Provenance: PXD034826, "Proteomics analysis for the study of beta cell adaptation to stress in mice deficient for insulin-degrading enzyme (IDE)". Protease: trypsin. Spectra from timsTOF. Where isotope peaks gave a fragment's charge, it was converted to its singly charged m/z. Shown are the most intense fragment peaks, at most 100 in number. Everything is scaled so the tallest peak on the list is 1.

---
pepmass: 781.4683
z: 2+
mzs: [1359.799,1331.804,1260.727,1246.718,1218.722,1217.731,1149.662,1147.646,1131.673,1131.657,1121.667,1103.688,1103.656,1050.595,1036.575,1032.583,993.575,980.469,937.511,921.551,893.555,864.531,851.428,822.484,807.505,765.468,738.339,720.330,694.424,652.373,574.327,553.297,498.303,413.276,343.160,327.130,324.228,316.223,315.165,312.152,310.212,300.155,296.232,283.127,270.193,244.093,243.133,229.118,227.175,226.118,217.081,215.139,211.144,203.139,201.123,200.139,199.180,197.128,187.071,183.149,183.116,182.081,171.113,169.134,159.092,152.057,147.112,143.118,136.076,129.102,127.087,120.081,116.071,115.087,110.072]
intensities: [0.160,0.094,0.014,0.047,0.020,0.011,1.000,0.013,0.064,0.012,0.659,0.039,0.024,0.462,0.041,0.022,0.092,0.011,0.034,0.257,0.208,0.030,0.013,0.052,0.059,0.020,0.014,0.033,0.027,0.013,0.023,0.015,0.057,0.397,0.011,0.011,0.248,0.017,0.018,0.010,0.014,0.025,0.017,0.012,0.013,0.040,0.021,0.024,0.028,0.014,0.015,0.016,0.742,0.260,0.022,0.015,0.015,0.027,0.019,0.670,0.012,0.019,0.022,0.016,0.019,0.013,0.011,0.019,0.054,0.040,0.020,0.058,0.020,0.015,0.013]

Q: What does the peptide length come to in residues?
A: Peptide length = 15 residues.

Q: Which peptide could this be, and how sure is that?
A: IDLRPVLGEGVPILA, probability 99%

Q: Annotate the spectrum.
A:
internal LG-CO	143.118
internal PV-CO	169.134
internal LG	171.113
internal PI-CO	183.149
internal GE	187.071
internal PV	197.128
internal IL-CO	199.180
a2	201.123
y2	203.139
internal PI	211.144
internal IL	227.175
b2	229.118
internal GEG	244.093
internal LR	270.193
internal LGE	300.155
internal PVL	310.212
y3	316.223
internal PIL	324.228
internal GEGV	343.160
y4	413.276
b4	498.303
internal PVLGEG	553.297
b6	694.424
b7	807.505
b8	864.531
b9	993.575
b10-H2O	1032.583
b10	1050.595
a11	1121.667
b11-H2O	1131.657
b11	1149.662
a12	1218.722
b12	1246.718
a13	1331.804
b13	1359.799

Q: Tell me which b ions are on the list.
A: b2, b4, b6, b7, b8, b9, b10, b11, b12 and b13.

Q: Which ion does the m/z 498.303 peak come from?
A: You are looking at b4 at m/z 498.303, which corresponds to the first 4 residues (IDLR), charge 1+.

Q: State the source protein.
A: Cullin-associated NEDD8-dissociated protein 1 (Cand1, Q6ZQ38), residues 642 to 656.